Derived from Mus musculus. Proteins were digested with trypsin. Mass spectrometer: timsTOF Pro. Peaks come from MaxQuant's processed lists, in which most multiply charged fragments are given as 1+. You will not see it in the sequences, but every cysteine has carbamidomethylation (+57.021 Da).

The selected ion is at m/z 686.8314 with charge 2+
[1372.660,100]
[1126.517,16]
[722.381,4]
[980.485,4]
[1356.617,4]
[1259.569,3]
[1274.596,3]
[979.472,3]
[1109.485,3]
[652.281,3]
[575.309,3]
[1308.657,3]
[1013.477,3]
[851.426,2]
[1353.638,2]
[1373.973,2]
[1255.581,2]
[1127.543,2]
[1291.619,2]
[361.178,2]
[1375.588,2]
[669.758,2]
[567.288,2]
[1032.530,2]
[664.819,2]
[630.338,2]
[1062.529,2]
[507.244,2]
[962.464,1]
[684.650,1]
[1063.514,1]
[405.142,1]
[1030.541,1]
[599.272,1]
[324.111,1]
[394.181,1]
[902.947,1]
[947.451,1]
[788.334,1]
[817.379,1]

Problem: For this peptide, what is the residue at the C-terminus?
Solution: Arginine [R].

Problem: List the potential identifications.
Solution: VFM(+15.99)QEFK(+86.04)EGR (prob. 90%)

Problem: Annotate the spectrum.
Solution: [(361.178, "y3"), (575.309, "y4"), (722.381, "y5"), (851.426, "y6"), (979.472, "y7"), (1126.517, "y8"), (394.181, "b3"), (962.464, "y7-NH3"), (1109.485, "y8-NH3"), (1255.581, "y9-H2O"), (1372.660, "precursor")]

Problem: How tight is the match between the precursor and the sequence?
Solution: Theory gives m/z 686.8319; the error is then -0.8 ppm.

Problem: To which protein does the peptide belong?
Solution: Actin-related protein 2/3 complex subunit 2 (Arpc2, Q9CVB6), residues 180 to 189.

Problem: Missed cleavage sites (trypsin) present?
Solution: The peptide contains none.

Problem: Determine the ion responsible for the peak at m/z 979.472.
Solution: Ion y7 is the peak at m/z 979.472: the last 7 residues (QEFKEGR), charge 1+.